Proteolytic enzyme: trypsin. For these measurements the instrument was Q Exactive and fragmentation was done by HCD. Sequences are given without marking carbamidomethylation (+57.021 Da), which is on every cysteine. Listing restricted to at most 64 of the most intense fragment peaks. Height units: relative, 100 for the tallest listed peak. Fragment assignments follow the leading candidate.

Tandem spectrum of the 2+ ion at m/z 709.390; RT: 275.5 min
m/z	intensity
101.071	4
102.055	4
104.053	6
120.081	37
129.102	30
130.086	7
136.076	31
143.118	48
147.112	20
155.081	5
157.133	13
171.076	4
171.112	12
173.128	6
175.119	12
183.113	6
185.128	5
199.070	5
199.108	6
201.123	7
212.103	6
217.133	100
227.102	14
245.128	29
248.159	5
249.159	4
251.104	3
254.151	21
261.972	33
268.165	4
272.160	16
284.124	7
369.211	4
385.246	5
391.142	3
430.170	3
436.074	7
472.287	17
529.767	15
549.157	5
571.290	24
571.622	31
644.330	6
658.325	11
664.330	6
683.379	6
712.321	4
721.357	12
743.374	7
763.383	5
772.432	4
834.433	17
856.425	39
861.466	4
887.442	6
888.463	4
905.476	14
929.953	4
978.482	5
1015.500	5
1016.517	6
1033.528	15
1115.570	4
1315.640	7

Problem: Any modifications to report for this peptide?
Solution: No, there is none to report.

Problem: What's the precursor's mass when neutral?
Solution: With 1.00728 as the proton mass, (m/z − 1.00728) × 2 = 1416.765 Da.

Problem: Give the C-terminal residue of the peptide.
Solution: Lysine, i.e. K.

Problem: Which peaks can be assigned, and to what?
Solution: 147.112: y1 +K | 248.159: y2 +T | 664.330: y6 | 834.433: y8 +AV | 905.476: y9 +A | 1033.528: y10 +Q | 201.123: b2 +IS | 272.160: b3 +A | 385.246: b4 +I | 129.102: y1-H2O | 130.086: y1-NH3 | 888.463: y9-NH3 | 1016.517: y10-NH3 | 644.330: y13-NH3++ | 183.113: b2-H2O | 254.151: b3-H2O | 173.128: a2 | 101.071: Q immonium | 104.053: M immonium

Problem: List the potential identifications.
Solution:
1. ISAIQAAVGDLMTK [secure]
Further peaks fit a co-eluting peptide: AVPFPEGLAEDIDKGDVTPR, 3+, precursor 709.36. Ions: 171.112: b2 | 175.119: y1 | 268.165: b3 | 472.287: y4 | 772.432: y7 | 1115.570: y10 | 1315.640: y12